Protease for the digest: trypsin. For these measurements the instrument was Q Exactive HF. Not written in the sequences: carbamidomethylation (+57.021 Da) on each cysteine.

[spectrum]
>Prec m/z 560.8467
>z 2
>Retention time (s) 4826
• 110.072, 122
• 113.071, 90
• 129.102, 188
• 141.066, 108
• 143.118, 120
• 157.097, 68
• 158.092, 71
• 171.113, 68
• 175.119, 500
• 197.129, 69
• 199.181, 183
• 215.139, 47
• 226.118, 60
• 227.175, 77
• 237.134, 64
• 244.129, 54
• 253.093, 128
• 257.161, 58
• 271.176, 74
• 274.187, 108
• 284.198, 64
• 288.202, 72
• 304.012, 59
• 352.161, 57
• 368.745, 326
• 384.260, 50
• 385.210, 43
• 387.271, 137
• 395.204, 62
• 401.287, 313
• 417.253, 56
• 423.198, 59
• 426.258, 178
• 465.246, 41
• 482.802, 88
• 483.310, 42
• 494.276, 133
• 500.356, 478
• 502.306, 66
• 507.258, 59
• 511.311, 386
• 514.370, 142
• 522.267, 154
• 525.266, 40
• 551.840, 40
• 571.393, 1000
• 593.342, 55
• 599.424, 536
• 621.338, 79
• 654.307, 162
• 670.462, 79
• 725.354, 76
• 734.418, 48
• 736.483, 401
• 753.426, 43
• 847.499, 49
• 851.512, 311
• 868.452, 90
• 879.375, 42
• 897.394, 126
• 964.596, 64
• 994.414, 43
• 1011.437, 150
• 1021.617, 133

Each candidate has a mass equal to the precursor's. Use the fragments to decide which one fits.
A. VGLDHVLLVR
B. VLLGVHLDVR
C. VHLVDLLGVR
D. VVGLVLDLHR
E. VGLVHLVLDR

A = VGLDHVLLVR. Number of matched b and y ions: 19 for A, 6 for B, 6 for C, 3 for D and 9 for E.

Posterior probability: 99%
Fragment ions:
110.072,immonium H
129.102,a2
143.118,internal-GL-CO
157.097,b2
158.092,y1-NH3
171.113,internal-GL
175.119,y1
199.181,internal-LL-CO
227.175,internal-LL
237.134,internal-HV
253.093,internal-DH
257.161,y2-NH3
274.187,y2
352.161,internal-DHV
368.745,y6++
385.210,b4
387.271,y3
417.253,y7-H2O++
423.198,internal-GLDH
426.258,y7++
465.246,internal-LDHV
482.802,y8++
494.276,a5
500.356,y4
502.306,y9-H2O++
511.311,y9++
522.267,b5
551.840,p-H2O++
593.342,a6
599.424,y5
621.338,b6
734.418,b7
736.483,y6
847.499,b8
851.512,y7
964.596,y8
1021.617,y9